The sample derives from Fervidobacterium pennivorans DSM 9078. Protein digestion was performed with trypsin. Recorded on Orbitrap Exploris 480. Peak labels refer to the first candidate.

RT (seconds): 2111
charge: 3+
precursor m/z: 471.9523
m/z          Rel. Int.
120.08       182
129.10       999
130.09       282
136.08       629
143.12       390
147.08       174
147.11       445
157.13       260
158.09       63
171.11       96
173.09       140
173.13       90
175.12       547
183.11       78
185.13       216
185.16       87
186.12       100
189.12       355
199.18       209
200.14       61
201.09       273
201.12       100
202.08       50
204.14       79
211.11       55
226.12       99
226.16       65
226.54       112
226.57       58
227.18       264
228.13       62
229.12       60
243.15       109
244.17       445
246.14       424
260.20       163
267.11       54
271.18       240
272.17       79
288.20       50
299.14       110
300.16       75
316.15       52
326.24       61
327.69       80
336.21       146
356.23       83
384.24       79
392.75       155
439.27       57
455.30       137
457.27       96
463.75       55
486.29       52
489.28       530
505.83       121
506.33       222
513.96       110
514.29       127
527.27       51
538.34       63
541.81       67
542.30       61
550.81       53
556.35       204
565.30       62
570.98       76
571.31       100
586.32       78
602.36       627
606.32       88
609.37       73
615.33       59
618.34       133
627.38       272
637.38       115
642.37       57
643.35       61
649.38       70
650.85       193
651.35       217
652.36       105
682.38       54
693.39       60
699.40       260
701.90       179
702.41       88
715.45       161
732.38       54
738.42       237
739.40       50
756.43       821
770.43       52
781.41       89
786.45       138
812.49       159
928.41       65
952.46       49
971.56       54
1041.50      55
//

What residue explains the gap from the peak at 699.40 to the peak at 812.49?
The gap equals 113.09 and corresponds to leucine or isoleucine (L/I), which has a residue mass of 113.08.

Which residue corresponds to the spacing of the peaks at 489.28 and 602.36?
With a residue mass of 113.08, leucine or isoleucine (L/I) matches the gap of 113.08.

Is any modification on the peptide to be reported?
Modifications to report: none.

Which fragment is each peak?
175.12 → y1+ +R
288.20 → y2+ +L
489.28 → y4+ +SN
602.36 → y5+ +I
715.45 → y6+ +I
200.14 → b2+ +KA
457.27 → b4+ +KE
586.32 → b5+ +E
699.40 → b6+ +L
812.49 → b7+ +I
158.09 → y1-NH3+
271.18 → y2-NH3+
384.24 → y3-H2O+
183.11 → b2-NH3+
439.27 → b4-H2O+
682.38 → b6-NH3+

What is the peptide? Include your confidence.
KAKEELIISNLR
Estimated confidence: firm

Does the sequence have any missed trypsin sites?
2 skipped, after K1 and K3.

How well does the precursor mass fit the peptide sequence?
The calculated m/z comes out at 471.9523, for an error of 0.0 ppm.

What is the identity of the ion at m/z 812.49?
The ion b7+ gives the peak at m/z 812.49; it corresponds to the first 7 residues (KAKEELI), charge 1+.

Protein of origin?
RNA polymerase sigma factor (Ferpe_0098, H9U9R7), residues 128 to 139.